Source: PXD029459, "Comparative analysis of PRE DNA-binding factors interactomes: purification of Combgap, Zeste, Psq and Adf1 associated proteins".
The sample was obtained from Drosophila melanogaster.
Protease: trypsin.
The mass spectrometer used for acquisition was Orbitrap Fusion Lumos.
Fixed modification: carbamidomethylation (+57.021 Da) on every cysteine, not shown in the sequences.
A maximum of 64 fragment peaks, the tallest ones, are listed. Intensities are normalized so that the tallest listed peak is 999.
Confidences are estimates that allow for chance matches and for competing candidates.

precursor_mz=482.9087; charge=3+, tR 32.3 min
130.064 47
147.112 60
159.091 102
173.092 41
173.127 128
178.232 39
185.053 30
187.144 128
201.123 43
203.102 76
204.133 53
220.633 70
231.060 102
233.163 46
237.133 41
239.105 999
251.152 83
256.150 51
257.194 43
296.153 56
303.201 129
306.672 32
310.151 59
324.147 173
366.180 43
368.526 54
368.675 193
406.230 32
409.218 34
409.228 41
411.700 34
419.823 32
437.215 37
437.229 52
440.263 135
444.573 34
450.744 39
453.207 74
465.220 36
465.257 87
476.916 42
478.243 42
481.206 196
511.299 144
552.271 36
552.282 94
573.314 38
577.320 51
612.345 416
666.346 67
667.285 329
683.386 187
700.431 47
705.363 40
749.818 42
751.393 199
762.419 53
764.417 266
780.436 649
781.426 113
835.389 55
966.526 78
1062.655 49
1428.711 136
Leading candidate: N(deam)DIHWPATAHVGK
How sure: high, 99%
Close rivals: n/a
Molecular formula: C65H95N19O19
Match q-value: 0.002
Protein's organism: Drosophila melanogaster
Peak annotations: 147.112 = y1, 159.091 = imm(W), 173.092 = int AT, 204.133 = y2, 220.633 = y4(2+), 231.060 = b2, 237.133 = int HV, 251.152 = int IH, 256.150 = y5(2+), 296.153 = int HW-28, 303.201 = y3, 306.672 = y6(2+), 310.151 = int TAH, 324.147 = int HW, 409.218 = int TAHV, 437.229 = int IHW, 440.263 = y4, 453.207 = a4, 478.243 = int PATAH, 481.206 = b4, 511.299 = y5, 552.282 = y10(2+), 612.345 = y6, 666.346 = y12(2+), 667.285 = b5, 683.386 = y7, 762.419 = y8-18, 780.436 = y8, 835.389 = b7, 966.526 = y9